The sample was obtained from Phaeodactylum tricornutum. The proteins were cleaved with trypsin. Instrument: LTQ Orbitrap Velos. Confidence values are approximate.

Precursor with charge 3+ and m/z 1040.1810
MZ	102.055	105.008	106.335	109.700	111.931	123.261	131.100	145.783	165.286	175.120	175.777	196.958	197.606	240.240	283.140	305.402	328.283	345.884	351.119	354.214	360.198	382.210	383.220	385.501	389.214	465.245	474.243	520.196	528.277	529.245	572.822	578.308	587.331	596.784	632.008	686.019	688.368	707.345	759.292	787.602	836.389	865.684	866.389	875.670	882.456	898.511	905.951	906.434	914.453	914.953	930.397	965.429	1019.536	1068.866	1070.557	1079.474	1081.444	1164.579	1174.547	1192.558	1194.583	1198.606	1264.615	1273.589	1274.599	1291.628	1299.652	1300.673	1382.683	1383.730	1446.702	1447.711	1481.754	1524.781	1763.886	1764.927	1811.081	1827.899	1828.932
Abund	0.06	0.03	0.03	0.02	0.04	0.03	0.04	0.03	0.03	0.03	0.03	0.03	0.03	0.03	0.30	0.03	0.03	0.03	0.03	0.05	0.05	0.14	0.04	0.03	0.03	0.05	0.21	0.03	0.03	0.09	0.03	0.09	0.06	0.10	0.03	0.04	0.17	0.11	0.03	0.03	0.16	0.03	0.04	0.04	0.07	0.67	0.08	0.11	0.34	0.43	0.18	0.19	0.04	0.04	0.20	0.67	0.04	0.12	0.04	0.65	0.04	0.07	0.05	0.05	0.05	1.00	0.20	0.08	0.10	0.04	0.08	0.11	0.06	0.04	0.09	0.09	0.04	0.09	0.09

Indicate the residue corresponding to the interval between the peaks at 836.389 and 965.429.
The gap amounts to 129.040; the matching residue is glutamate (E) at residue mass 129.043.

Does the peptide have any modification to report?
Yes (an iTRAQ 8-plex tag on the N-terminus and oxidation on M14).

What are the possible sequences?
[iTRAQ8plex]-GTDEEENLVPGQVM[Oxidation]TQGDPITINANR (almost certain, 99%)

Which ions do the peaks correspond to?
imm. E 102.06
y1 175.12
internal PGQ 283.14
y3 360.20
internal VPGQ 382.21
y4 474.24
internal PGQVM[Oxidation] 529.25
b3 578.31
y5 587.33
y6 688.37
b4 707.35
b5 836.39
y17-CH4SO 2+ 882.46
y8 898.51
y17-NH3 2+ 905.95
y17 2+ 914.45
y17 2+ isotope 914.95
b6 965.43
y10 1070.56
b7 1079.47
b8-H2O 1174.55
b8 1192.56
y11 1198.61
b9-NH3 1274.60
b9 1291.63
y12 1299.65
y13 1446.70
y13 isotope 1447.71
y17 1827.90

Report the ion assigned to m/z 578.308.
The ion b3 gives the peak at m/z 578.308; it corresponds to the first 3 residues (GTD), charge 1+.

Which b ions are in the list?
b3, b4, b5, b6, b7, b8 and b9.